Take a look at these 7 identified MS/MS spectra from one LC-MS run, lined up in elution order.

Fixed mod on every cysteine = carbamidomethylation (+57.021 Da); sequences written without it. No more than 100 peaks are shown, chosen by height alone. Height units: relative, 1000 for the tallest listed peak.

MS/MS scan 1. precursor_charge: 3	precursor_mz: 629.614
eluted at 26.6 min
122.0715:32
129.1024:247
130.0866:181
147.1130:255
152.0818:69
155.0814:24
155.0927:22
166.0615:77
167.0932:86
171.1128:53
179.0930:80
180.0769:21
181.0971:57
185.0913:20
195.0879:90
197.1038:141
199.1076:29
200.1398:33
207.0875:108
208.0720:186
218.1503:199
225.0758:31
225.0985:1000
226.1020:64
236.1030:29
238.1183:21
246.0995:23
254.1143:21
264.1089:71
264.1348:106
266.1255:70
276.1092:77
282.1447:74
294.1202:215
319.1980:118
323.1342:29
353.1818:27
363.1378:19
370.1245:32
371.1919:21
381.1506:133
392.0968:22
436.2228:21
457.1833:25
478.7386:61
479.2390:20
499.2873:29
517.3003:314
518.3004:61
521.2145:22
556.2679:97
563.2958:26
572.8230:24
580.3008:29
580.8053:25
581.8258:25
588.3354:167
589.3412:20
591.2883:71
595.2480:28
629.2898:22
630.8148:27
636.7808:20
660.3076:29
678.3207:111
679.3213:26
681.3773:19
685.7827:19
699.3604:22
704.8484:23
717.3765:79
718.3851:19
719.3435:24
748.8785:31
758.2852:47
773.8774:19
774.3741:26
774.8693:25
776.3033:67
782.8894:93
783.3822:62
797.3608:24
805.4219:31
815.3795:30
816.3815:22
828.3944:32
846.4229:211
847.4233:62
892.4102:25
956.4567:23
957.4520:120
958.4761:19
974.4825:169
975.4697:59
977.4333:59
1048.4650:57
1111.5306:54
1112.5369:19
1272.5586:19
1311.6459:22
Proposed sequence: SHS[+79.9663]SPSLHQEEAPTTAK [highly likely]; or SHSS[+79.9663]PSLHQEEAPTTAK [less likely]
Peaks accounted for (top candidate): 129.1024: y1-H2O, 130.0866: y1-NH3, 147.1130: y1, 171.1128: internal PT-CO, 181.0971: internal PT-H2O, 185.0913: internal SP, 197.1038: a2, 199.1076: internal PT, 200.1398: y2-H2O, 207.0875: b2-H2O, 218.1503: y2, 225.0985: b2, 226.1020: b2 isotope, 266.1255: internal HQ, 294.1202: b3-H3PO4, 319.1980: y3, 371.1919: internal APTT, 381.1506: b4-H3PO4, 392.0968: b3, 457.1833: b8++, 478.7386: y9-H2O++, 479.2390: y9-H2O++ isotope, 499.2873: y5-H2O, 517.3003: y5, 518.3004: y5 isotope, 521.2145: b9++, 556.2679: y10++, 563.2958: internal PSLHQ, 588.3354: y6, 589.3412: y6 isotope, 636.7808: b12-H3PO4++, 678.3207: b7-H3PO4, 679.3213: b7-H3PO4 isotope, 685.7827: b12++, 699.3604: y7-H2O, 704.8484: y13++, 717.3765: y7, 718.3851: y7 isotope, 758.2852: b7-H2O, 776.3033: b7, 782.8894: y15-H3PO4++, 815.3795: b8-H3PO4, 816.3815: b8-H3PO4 isotope, 846.4229: y8, 847.4233: y8 isotope, 956.4567: y9-H2O, 957.4520: y9-NH3, 974.4825: y9, 1111.5306: y10, 1112.5369: y10 isotope, 1272.5586: b12-H3PO4, 1311.6459: y12

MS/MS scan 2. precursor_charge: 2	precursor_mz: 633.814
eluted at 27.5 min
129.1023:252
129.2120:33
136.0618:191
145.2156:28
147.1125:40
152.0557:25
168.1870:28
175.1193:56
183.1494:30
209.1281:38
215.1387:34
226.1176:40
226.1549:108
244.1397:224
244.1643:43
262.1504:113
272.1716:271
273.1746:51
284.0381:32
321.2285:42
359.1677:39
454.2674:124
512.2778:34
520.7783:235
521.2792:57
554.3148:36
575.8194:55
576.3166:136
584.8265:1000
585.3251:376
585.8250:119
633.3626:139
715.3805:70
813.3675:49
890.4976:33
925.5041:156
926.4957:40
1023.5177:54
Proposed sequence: KPIDSLRDS[+79.9663]R [highly likely]; or KPIDS[+79.9663]LRDSR [less likely]
Peaks accounted for (top candidate): 175.1193: y1, 209.1281: b2-NH3, 226.1549: b2, 244.1397: y2-H3PO4, 262.1504: b5-H2O++, 321.2285: b3-H2O, 359.1677: y3-H3PO4, 454.2674: b4, 520.7783: y9-H3PO4++, 521.2792: y9-H3PO4++ isotope, 584.8265: p-H3PO4++, 585.3251: p-H3PO4++ isotope, 585.8250: p-H3PO4++ 2nd isotope, 715.3805: y6-H3PO4, 813.3675: y6, 925.5041: b8

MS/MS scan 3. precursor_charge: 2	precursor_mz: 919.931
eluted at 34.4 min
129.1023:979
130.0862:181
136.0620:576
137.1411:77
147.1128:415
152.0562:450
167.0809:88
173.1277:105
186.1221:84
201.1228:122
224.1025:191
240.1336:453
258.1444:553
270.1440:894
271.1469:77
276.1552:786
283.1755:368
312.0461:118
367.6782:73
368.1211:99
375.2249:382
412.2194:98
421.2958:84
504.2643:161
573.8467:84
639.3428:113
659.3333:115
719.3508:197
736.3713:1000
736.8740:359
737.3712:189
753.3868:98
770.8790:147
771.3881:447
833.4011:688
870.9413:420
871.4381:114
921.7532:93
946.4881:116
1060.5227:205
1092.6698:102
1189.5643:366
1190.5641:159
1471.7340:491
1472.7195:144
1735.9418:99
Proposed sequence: SLS[+79.9663]PGKENINSQEVEK [almost certain]
Peaks accounted for: 129.1023: y1-H2O, 130.0862: y1-NH3, 147.1128: y1, 173.1277: a2, 186.1221: internal GK, 201.1228: b2, 258.1444: y2-H2O, 270.1440: b3-H3PO4, 271.1469: b3-H3PO4 isotope, 276.1552: y2, 283.1755: internal PGK, 368.1211: b3, 375.2249: y3, 412.2194: internal PGKE, 504.2643: y4, 639.3428: internal PGKENI, 659.3333: y11++, 719.3508: y6, 736.3713: y13++, 736.8740: y13++ isotope, 737.3712: y13++ 2nd isotope, 770.8790: y14-H3PO4++, 833.4011: y7, 870.9413: p-H3PO4++, 871.4381: p-H3PO4++ isotope, 946.4881: y8, 1060.5227: y9, 1189.5643: y10, 1190.5641: y10 isotope, 1471.7340: y13

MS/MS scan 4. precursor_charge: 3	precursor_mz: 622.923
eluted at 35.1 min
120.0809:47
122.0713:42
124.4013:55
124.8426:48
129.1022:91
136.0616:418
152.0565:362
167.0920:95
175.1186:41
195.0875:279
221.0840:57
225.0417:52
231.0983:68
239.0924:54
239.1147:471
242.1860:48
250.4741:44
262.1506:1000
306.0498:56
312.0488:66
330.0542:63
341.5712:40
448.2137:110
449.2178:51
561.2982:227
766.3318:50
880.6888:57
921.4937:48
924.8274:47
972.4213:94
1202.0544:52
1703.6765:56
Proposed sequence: THS[+79.9663]FENVNCHLADSR [highly likely]
Peaks accounted for: 120.0809: F immonium, 175.1186: y1, 239.1147: b2, 262.1506: y2, 448.2137: y4, 449.2178: y4 isotope, 561.2982: y5, 972.4213: y8

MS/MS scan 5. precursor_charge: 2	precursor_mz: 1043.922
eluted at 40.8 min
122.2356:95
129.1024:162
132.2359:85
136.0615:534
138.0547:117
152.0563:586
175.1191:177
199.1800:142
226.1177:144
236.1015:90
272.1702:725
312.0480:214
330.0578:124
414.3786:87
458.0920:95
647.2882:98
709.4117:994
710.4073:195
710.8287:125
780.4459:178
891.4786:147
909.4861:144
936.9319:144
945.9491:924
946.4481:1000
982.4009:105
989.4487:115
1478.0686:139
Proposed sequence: LLEDS[+79.9663]ES[+79.9663]EDEAPPSRPR [highly likely]
Peaks accounted for: 175.1191: y1, 199.1800: a2, 272.1702: y2, 709.4117: y6, 780.4459: y7, 891.4786: y8-H2O, 909.4861: y8

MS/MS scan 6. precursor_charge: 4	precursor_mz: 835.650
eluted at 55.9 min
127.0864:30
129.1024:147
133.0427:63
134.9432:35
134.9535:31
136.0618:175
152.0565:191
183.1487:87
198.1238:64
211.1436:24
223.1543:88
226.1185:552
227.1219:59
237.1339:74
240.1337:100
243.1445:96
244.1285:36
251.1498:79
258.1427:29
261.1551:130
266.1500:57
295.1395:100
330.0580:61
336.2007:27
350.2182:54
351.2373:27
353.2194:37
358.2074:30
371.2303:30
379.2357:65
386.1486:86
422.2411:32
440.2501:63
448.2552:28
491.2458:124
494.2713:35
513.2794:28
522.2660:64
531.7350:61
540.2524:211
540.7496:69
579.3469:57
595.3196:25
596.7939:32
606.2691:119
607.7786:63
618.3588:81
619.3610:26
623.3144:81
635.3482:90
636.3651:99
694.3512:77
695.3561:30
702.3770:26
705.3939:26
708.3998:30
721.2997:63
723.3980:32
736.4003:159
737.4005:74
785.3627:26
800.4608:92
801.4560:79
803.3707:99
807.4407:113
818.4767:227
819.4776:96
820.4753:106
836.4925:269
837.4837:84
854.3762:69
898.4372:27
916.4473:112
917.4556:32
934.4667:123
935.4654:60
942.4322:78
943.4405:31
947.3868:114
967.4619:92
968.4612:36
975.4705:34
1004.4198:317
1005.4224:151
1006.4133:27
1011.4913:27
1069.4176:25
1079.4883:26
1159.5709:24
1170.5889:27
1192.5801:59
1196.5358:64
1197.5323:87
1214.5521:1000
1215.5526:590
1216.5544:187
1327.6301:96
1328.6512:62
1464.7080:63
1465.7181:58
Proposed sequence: EKIS[+79.9663]PVSLPQCATGEVVHIPIGPEDDTENK [highly likely]
Peaks accounted for: 129.1024: y1-H2O, 133.0427: C(cam) immonium, 240.1337: b2-H2O, 243.1445: y2-H2O, 244.1285: y2-NH3, 258.1427: b2, 261.1551: y2, 336.2007: internal VVH, 350.2182: internal VHI, 353.2194: b3-H2O, 371.2303: b3, 386.1486: internal PQC, 440.2501: b4-H3PO4, 491.2458: y4, 606.2691: y5, 607.7786: y11++, 636.3651: b6-H3PO4, 721.2997: y6, 723.3980: b7-H3PO4, 803.3707: b7-H2O, 916.4473: b8-H2O, 917.4556: b8-H2O isotope, 934.4667: b8, 935.4654: b8 isotope, 947.3868: y8, 975.4705: y18++, 1004.4198: y9, 1005.4224: y9 isotope, 1159.5709: b10, 1196.5358: y11-H2O, 1197.5323: y11-NH3, 1214.5521: y11, 1215.5526: y11 isotope, 1216.5544: y11 2nd isotope, 1327.6301: y12, 1464.7080: y13, 1465.7181: y13 isotope

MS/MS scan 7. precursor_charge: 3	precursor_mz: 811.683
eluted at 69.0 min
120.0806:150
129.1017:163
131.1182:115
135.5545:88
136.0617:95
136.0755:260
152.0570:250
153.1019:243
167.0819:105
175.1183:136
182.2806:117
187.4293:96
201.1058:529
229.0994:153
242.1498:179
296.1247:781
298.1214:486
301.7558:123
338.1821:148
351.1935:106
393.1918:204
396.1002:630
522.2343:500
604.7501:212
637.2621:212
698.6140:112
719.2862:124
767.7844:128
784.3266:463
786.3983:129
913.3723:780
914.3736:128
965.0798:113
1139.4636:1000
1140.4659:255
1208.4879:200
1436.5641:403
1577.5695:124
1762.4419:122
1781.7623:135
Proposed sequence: LQTTDNLLPMS[+79.9663]PEEFDEMSR [almost certain]
Peaks accounted for: 120.0806: F immonium, 175.1183: y1, 201.1058: internal PM-CO, 229.0994: internal PM, 242.1498: b2, 393.1918: y3, 396.1002: internal PMS[+79.9663], 522.2343: y4, 604.7501: y10-H3PO4++, 637.2621: y5, 767.7844: y12++, 784.3266: y6, 786.3983: b7, 913.3723: y7, 914.3736: y7 isotope, 1139.4636: y9, 1140.4659: y9 isotope, 1208.4879: y10-H3PO4

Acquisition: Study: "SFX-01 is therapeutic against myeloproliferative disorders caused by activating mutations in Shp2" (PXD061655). The sample analysed here came from Mus musculus. Recorded for this sample: material: CD11b+ myeloid bone marrow cells; genotype: Ptpn11 D61G heterozygous; time: 2 h; medium: serum-free medium; extract: TiO2-enriched phosphopeptides. The peptides result from digestion with trypsin. The instrument was Q Exactive.